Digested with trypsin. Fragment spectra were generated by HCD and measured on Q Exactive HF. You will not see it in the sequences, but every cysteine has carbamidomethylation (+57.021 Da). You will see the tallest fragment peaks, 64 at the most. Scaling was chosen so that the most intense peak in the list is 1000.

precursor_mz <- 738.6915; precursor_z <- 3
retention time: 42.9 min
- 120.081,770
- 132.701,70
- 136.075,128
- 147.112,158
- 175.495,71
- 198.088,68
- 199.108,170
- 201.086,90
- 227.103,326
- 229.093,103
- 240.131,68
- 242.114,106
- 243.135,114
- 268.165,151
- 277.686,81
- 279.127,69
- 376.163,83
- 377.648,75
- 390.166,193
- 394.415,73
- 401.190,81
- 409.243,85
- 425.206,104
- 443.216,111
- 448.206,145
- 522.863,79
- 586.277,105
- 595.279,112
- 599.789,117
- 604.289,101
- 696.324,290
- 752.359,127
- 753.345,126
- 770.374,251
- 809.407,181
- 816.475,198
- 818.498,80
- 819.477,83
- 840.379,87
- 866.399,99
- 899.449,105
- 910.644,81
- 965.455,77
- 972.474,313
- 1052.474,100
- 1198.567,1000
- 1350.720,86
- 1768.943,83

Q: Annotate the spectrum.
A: y1 +K (147.112); y4 +DAD (448.206); y5 +F (595.279); y6 +T (696.324); y7 +L (809.407); y8 +Y (972.474); y10 +PE (1198.567); y10^2 (599.789); b2 +EA (201.086); b4 +IE (443.216); b7 +VNN (770.374); b4-H2O (425.206); b7-H2O (752.359); b7-NH3 (753.345); int PE-CO (199.108); int PE (227.103); int NN (229.093); int IE (243.135); int NNF (376.163); int PEY (390.166); imm F (120.081); imm Y (136.075)

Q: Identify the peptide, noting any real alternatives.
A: EAIEVNNFVPEYLTFDADK
P(correct): 99%